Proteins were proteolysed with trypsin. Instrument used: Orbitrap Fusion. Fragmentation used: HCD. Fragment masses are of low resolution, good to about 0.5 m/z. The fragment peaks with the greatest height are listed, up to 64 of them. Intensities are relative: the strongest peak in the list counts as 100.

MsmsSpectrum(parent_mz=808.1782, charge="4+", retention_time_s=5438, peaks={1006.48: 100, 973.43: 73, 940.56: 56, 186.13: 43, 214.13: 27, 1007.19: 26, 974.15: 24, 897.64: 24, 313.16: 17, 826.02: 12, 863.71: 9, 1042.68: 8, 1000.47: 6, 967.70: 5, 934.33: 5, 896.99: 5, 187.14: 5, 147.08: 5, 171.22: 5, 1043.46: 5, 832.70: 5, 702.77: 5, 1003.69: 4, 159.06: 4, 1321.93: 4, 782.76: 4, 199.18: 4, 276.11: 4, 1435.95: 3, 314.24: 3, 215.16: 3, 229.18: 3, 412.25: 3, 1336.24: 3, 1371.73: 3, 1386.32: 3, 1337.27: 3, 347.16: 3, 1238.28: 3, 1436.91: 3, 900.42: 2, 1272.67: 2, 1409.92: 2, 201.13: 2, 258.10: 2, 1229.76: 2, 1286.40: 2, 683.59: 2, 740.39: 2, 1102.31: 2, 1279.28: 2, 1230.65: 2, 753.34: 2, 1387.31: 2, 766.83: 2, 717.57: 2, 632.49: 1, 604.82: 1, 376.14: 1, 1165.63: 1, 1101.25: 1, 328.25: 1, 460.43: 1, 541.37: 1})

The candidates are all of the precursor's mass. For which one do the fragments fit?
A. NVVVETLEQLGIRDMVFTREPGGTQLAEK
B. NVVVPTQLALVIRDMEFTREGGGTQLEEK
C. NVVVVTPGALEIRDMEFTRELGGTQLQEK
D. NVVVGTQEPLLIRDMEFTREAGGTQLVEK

Chosen: A (NVVVETLEQLGIRDMVFTREPGGTQLAEK).

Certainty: 0.99
Marked peaks:
147.08: y1
186.13: a2
214.13: b2
258.10: y2-H2O
276.11: y2
313.16: b3
347.16: y3
412.25: b4
541.37: b5
683.59: y18+++
826.02: y22+++
832.70: y15++
863.71: y23+++
900.42: y9
940.56: y25+++
973.43: y26+++
1006.48: y27+++
1238.28: y22++
1321.93: b24++
1336.24: y24-H2O++
1409.92: y25++